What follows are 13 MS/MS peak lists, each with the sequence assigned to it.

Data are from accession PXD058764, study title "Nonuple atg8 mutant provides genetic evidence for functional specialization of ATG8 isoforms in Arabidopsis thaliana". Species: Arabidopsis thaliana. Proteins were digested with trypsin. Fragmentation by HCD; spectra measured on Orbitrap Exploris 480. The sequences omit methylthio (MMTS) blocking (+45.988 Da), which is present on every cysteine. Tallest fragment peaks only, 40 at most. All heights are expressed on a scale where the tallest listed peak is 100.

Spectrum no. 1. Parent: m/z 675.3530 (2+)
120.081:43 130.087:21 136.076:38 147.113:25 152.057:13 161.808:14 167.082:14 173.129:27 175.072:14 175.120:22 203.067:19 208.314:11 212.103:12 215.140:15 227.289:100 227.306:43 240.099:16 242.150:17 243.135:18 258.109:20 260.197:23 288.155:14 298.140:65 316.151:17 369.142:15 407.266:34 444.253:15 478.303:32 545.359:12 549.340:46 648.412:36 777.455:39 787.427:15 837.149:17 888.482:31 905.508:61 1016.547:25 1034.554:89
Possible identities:
1. DSIEQEVAAFIK (99%)
Intensity explained: 68%
Fragment ions:
120.081 43 F immonium
130.087 21 y1-NH3
136.076 38 ?
147.113 25 y1
152.057 13 ?
161.808 14 ?
167.082 14 ?
173.129 27 ?
175.072 14 a2
175.120 22 ?
203.067 19 b2
208.314 11 ?
212.103 12 ?
215.140 15 internal-IE-CO
227.289 100 ?
227.306 43 ?
240.099 16 internal-EQ-H2O
242.150 17 internal-VAA
243.135 18 internal-IE
258.109 20 internal-EQ
260.197 23 y2
288.155 14 a3
298.140 65 b3-H2O
316.151 17 b3
369.142 15 ?
407.266 34 y3
444.253 15 y8-H2O²⁺
478.303 32 y4
545.359 12 ?
549.340 46 y5
648.412 36 y6
777.455 39 y7
787.427 15 ?
837.149 17 ?
888.482 31 y8-NH3
905.508 61 y8
1016.547 25 y9-H2O
1034.554 89 y9

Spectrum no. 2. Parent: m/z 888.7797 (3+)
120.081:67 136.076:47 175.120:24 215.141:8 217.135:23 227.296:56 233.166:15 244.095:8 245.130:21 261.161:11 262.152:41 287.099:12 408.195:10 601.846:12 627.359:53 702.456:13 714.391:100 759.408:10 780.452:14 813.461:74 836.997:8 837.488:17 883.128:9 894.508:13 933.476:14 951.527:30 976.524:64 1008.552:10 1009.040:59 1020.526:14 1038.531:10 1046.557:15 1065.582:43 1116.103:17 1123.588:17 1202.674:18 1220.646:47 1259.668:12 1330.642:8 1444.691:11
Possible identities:
1. IFGGSFGGTTLYENPFYVSPNQIR (90%)
Intensity explained: 60%
Fragment ions:
120.081 67 F immonium
136.076 47 Y immonium
175.120 24 y1
215.141 8 internal-TL
217.135 23 internal-PF-CO
227.296 56 ?
233.166 15 a2
244.095 8 internal-EN
245.130 21 internal-PF
261.161 11 b2
262.152 41 ?
287.099 12 ?
408.195 10 internal-PFY
601.846 12 ?
627.359 53 y5
702.456 13 ?
714.391 100 y6
759.408 10 ?
780.452 14 ?
813.461 74 y7
836.997 8 ?
837.488 17 ?
883.128 9 ?
894.508 13 ?
933.476 14 ?
951.527 30 ?
976.524 64 y8
1008.552 10 ?
1009.040 59 ?
1020.526 14 b11-H2O
1038.531 10 b11
1046.557 15 ?
1065.582 43 ?
1116.103 17 ?
1123.588 17 y9
1202.674 18 ?
1220.646 47 y10
1259.668 12 ?
1330.642 8 b13
1444.691 11 b14

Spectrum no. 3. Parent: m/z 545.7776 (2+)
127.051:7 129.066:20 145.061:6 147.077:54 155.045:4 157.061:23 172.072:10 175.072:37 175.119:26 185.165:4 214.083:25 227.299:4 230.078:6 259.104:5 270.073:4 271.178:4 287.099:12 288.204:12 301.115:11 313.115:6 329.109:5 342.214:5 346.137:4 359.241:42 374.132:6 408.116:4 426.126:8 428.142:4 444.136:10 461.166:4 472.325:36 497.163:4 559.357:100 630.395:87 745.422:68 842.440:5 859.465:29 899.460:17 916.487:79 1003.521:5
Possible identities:
1. SSGNDASIALR (99%)
Intensity explained: 92%
Fragment ions:
127.051 7 internal-SG-H2O
129.066 20 ?
145.061 6 internal-SG
147.077 54 a2
155.045 4 ?
157.061 23 b2-H2O
172.072 10 internal-GN
175.072 37 b2
175.119 26 y1
185.165 4 ?
214.083 25 b3-H2O
227.299 4 ?
230.078 6 internal-ND
259.104 5 internal-SGN
270.073 4 ?
271.178 4 y2-NH3
287.099 12 internal-GND
288.204 12 y2
301.115 11 internal-NDA
313.115 6 ?
329.109 5 b4-NH3
342.214 5 y3-NH3
346.137 4 b4
359.241 42 y3
374.132 6 internal-SGND
408.116 4 ?
426.126 8 ?
428.142 4 ?
444.136 10 b5-NH3
461.166 4 b5
472.325 36 y4
497.163 4 ?
559.357 100 y5
630.395 87 y6
745.422 68 y7
842.440 5 y8-NH3
859.465 29 y8
899.460 17 y9-NH3
916.487 79 y9
1003.521 5 y10

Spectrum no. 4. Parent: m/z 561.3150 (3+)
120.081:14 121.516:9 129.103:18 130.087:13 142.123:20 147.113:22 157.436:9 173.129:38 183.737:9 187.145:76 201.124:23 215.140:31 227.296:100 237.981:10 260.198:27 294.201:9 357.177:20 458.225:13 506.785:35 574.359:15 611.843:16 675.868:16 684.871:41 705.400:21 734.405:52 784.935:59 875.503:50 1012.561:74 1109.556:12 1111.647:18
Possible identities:
1. ITVEQVHGLMSQVIK (99%)
Intensity explained: 74%
Fragment ions:
120.081 14 ?
121.516 9 ?
129.103 18 y1-H2O
130.087 13 y1-NH3
142.123 20 ?
147.113 22 y1
157.436 9 ?
173.129 38 internal-TV-CO
183.737 9 ?
187.145 76 a2
201.124 23 internal-TV
215.140 31 b2
227.296 100 ?
237.981 10 ?
260.198 27 y2
294.201 9 ?
357.177 20 internal-VEQ
458.225 13 internal-TVEQ
506.785 35 y9²⁺
574.359 15 y5
611.843 16 ?
675.868 16 y12-H2O²⁺
684.871 41 y12²⁺
705.400 21 y6
734.405 52 y13²⁺
784.935 59 y14²⁺
875.503 50 y8
1012.561 74 y9
1109.556 12 ?
1111.647 18 ?

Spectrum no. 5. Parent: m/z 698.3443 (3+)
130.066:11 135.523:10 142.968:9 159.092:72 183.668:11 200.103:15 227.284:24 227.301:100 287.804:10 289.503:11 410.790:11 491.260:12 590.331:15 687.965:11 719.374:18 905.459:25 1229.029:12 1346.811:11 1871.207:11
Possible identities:
1. AQSASMAEIWLWEVGTWK (90%)
Intensity explained: 39%
Fragment ions:
130.066 11 ?
135.523 10 ?
142.968 9 ?
159.092 72 W immonium
183.668 11 ?
200.103 15 b2
227.284 24 ?
227.301 100 ?
287.804 10 ?
289.503 11 ?
410.790 11 ?
491.260 12 y4
590.331 15 y5
687.965 11 ?
719.374 18 y6
905.459 25 y7
1229.029 12 ?
1346.811 11 ?
1871.207 11 ?

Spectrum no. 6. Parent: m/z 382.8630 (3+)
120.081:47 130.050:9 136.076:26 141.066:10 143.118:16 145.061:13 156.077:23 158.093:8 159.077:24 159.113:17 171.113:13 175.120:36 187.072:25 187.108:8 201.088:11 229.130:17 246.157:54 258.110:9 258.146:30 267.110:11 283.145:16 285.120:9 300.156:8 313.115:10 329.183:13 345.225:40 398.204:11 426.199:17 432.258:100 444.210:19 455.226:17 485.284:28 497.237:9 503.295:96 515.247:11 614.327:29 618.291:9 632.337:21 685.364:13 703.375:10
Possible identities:
1. SGLADAEASVAR (99%)
Intensity explained: 79%
Fragment ions:
120.081 47 ?
130.050 9 ?
136.076 26 ?
141.066 10 internal-AS-H2O
143.118 16 internal-GL-CO
145.061 13 b2
156.077 23 ?
158.093 8 y1-NH3
159.077 24 internal-AS
159.113 17 internal-SV-CO
171.113 13 internal-GL
175.120 36 y1
187.072 25 internal-AD
187.108 8 internal-SV
201.088 11 internal-AE
229.130 17 y2-NH3
246.157 54 y2
258.110 9 internal-ADA
258.146 30 b3
267.110 11 ?
283.145 16 ?
285.120 9 ?
300.156 8 internal-LAD
313.115 10 ?
329.183 13 b4
345.225 40 y3
398.204 11 ?
426.199 17 b5-H2O
432.258 100 y4
444.210 19 b5
455.226 17 ?
485.284 28 y5-H2O
497.237 9 b6-H2O
503.295 96 y5
515.247 11 b6
614.327 29 y6-H2O
618.291 9 ?
632.337 21 y6
685.364 13 y7-H2O
703.375 10 y7

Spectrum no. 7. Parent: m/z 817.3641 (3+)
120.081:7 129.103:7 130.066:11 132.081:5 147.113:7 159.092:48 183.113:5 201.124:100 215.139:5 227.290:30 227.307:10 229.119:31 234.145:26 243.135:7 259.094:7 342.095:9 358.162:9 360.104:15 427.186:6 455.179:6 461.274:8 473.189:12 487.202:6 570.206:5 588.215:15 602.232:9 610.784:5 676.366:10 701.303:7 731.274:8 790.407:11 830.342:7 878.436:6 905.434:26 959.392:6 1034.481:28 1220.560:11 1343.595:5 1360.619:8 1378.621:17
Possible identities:
1. DIEDDIEEIGTWEDNSQNISK (99%)
Intensity explained: 82%
Fragment ions:
120.081 7 ?
129.103 7 y1-H2O
130.066 11 ?
132.081 5 ?
147.113 7 y1
159.092 48 W immonium
183.113 5 ?
201.124 100 a2
215.139 5 internal-IE-CO
227.290 30 ?
227.307 10 ?
229.119 31 b2
234.145 26 y2
243.135 7 internal-IE
259.094 7 internal-EE
342.095 9 internal-EDD-H2O
358.162 9 b3
360.104 15 internal-EDD
427.186 6 ?
455.179 6 b4-H2O
461.274 8 y4
473.189 12 b4
487.202 6 internal-DIEE
570.206 5 b5-H2O
588.215 15 b5
602.232 9 ?
610.784 5 y10²⁺
676.366 10 y6
701.303 7 b6
731.274 8 ?
790.407 11 y7
830.342 7 b7
878.436 6 ?
905.434 26 y8
959.392 6 b8
1034.481 28 y9
1220.560 11 y10
1343.595 5 ?
1360.619 8 y12-H2O
1378.621 17 y12

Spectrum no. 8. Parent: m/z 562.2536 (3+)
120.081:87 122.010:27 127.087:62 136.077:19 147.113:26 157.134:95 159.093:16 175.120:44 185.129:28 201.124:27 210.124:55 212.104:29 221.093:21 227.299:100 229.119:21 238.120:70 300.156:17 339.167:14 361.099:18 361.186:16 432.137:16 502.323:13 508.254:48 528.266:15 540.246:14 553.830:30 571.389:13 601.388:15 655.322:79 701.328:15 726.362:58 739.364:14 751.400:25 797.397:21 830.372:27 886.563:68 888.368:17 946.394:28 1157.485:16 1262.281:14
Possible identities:
1. AIDLDPNCAAFFADR (99%)
Intensity explained: 52%
Fragment ions:
120.081 87 F immonium
122.010 27 ?
127.087 62 ?
136.077 19 ?
147.113 26 ?
157.134 95 a2
159.093 16 ?
175.120 44 y1
185.129 28 b2
201.124 27 internal-ID-CO
210.124 55 ?
212.104 29 internal-PN
221.093 21 ?
227.299 100 ?
229.119 21 internal-ID
238.120 70 ?
300.156 17 b3
339.167 14 ?
361.099 18 internal-PNC
361.186 16 y3
432.137 16 internal-PNCA
502.323 13 ?
508.254 48 y4
528.266 15 b5
540.246 14 ?
553.830 30 ?
571.389 13 ?
601.388 15 ?
655.322 79 y5
701.328 15 ?
726.362 58 y6
739.364 14 b7
751.400 25 ?
797.397 21 y7
830.372 27 ?
886.563 68 ?
888.368 17 b8
946.394 28 y8
1157.485 16 y10
1262.281 14 ?

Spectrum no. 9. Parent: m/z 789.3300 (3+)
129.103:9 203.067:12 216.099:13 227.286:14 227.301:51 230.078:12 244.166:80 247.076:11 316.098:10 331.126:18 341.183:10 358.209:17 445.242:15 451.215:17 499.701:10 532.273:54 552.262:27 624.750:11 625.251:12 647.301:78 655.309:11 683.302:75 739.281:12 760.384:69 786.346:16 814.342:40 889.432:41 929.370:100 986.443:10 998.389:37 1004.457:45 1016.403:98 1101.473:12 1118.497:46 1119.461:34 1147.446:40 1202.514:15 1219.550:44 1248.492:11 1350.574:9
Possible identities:
1. RYMTMMDSMTNDELDSSNPK (99%)
Intensity explained: 91%
Fragment ions:
129.103 9 y1-H2O
203.067 12 internal-DS
216.099 13 internal-TN
227.286 14 ?
227.301 51 ?
230.078 12 internal-ND
244.166 80 y2
247.076 11 internal-MD
316.098 10 ?
331.126 18 internal-TND
341.183 10 y3-NH3
358.209 17 y3
445.242 15 y4
451.215 17 b3
499.701 10 b8-H2O²⁺
532.273 54 y5
552.262 27 b4
624.750 11 b10²⁺
625.251 12 b10²⁺ M+1
647.301 78 y6
655.309 11 a5
683.302 75 b5
739.281 12 b12²⁺
760.384 69 y7
786.346 16 a6
814.342 40 b6
889.432 41 y8
929.370 100 b7
986.443 10 y9-H2O
998.389 37 b8-H2O
1004.457 45 y9
1016.403 98 b8
1101.473 12 y10-NH3
1118.497 46 y10
1119.461 34 ?
1147.446 40 b9
1202.514 15 y11-NH3
1219.550 44 y11
1248.492 11 b10
1350.574 9 ?

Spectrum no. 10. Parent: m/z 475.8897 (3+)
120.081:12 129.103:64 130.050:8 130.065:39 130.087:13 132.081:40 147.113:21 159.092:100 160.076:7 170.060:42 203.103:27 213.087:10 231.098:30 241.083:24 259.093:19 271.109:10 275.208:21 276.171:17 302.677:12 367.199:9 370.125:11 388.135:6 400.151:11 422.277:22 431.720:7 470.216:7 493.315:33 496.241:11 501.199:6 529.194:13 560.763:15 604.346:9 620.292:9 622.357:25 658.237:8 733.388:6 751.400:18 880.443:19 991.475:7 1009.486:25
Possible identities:
1. WTEEEEEAFKK (99%)
Intensity explained: 77%
Fragment ions:
120.081 12 F immonium
129.103 64 y1-H2O
130.050 8 ?
130.065 39 ?
130.087 13 y1-NH3
132.081 40 ?
147.113 21 y1
159.092 100 W immonium
160.076 7 ?
170.060 42 ?
203.103 27 internal-TE-CO
213.087 10 internal-TE-H2O
231.098 30 internal-TE
241.083 24 internal-EE-H2O
259.093 19 internal-EE
271.109 10 ?
275.208 21 y2
276.171 17 internal-FK
302.677 12 y5-H2O²⁺
367.199 9 y6-H2O²⁺
370.125 11 internal-EEE-H2O
388.135 6 internal-EEE
400.151 11 ?
422.277 22 y3
431.720 7 y7-H2O²⁺
470.216 7 parent-NH3³⁺
493.315 33 y4
496.241 11 y8-H2O²⁺
501.199 6 ?
529.194 13 ?
560.763 15 y9-H2O²⁺
604.346 9 y5-H2O
620.292 9 y10²⁺
622.357 25 y5
658.237 8 ?
733.388 6 y6-H2O
751.400 18 y6
880.443 19 y7
991.475 7 y8-H2O
1009.486 25 y8

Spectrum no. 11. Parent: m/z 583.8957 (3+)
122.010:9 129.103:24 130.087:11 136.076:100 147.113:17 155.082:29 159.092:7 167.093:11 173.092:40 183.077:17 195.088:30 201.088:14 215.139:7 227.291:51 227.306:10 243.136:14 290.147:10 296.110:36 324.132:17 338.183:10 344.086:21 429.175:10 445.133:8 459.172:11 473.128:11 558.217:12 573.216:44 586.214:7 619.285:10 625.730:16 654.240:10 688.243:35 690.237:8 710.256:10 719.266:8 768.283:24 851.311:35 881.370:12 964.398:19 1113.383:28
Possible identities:
1. EALEGHCIYDGGYCK (99%)
Intensity explained: 78%
Fragment ions:
122.010 9 ?
129.103 24 y1-H2O
130.087 11 y1-NH3
136.076 100 Y immonium
147.113 17 y1
155.082 29 ?
159.092 7 ?
167.093 11 internal-GH-CO
173.092 40 a2
183.077 17 b2-H2O
195.088 30 internal-GH
201.088 14 b2
215.139 7 internal-LE-CO
227.291 51 ?
227.306 10 ?
243.136 14 internal-LE
290.147 10 ?
296.110 36 y2
324.132 17 internal-EGH
338.183 10 ?
344.086 21 internal-GHC
429.175 10 ?
445.133 8 ?
459.172 11 y3
473.128 11 internal-EGHC
558.217 12 ?
573.216 44 y5
586.214 7 ?
619.285 10 b6-H2O
625.730 16 y10²⁺
654.240 10 y11²⁺
688.243 35 y6
690.237 8 ?
710.256 10 y12-NH3²⁺
719.266 8 ?
768.283 24 b7-H2O
851.311 35 y7
881.370 12 b8-H2O
964.398 19 y8
1113.383 28 y9

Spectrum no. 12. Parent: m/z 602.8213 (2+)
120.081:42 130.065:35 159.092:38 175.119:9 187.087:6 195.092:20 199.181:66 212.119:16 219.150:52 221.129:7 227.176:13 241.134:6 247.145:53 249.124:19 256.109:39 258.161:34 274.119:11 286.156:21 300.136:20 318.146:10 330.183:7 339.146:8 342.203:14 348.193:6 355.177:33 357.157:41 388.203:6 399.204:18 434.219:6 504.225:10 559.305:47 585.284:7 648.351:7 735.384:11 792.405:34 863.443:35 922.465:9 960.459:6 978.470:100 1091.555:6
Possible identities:
1. LIDAGSTIMQR (99%)
Intensity explained: 33%
Fragment ions:
120.081 42 ?
130.065 35 ?
159.092 38 ?
175.119 9 y1
187.087 6 ?
195.092 20 ?
199.181 66 a2
212.119 16 ?
219.150 52 ?
221.129 7 ?
227.176 13 b2
241.134 6 ?
247.145 53 ?
249.124 19 ?
256.109 39 ?
258.161 34 ?
274.119 11 ?
286.156 21 ?
300.136 20 ?
318.146 10 ?
330.183 7 ?
339.146 8 ?
342.203 14 b3
348.193 6 ?
355.177 33 ?
357.157 41 ?
388.203 6 ?
399.204 18 ?
434.219 6 y3
504.225 10 ?
559.305 47 ?
585.284 7 ?
648.351 7 y5
735.384 11 y6
792.405 34 y7
863.443 35 y8
922.465 9 ?
960.459 6 y9-H2O
978.470 100 y9
1091.555 6 y10

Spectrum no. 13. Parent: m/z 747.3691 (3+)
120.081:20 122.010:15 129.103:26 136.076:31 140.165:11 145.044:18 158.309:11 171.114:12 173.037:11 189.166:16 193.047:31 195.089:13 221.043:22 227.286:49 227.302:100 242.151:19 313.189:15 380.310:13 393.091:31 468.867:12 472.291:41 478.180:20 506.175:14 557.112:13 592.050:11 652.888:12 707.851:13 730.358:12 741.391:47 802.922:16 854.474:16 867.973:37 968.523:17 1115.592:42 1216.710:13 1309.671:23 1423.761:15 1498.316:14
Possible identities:
1. CADGIIQAIGHFNLGPDLSPR (90%)
Intensity explained: 53%
Fragment ions:
120.081 20 F immonium
122.010 15 a1
129.103 26 ?
136.076 31 ?
140.165 11 ?
145.044 18 ?
158.309 11 ?
171.114 12 internal-GI
173.037 11 ?
189.166 16 ?
193.047 31 a2
195.089 13 internal-GH
221.043 22 b2
227.286 49 ?
227.302 100 ?
242.151 19 internal-IQ
313.189 15 internal-IQA
380.310 13 ?
393.091 31 b4
468.867 12 ?
472.291 41 y4
478.180 20 a5
506.175 14 b5
557.112 13 ?
592.050 11 ?
652.888 12 ?
707.851 13 ?
730.358 12 ?
741.391 47 y7
802.922 16 y15-NH3²⁺
854.474 16 y8
867.973 37 y16²⁺
968.523 17 y9
1115.592 42 y10
1216.710 13 ?
1309.671 23 y12
1423.761 15 ?
1498.316 14 ?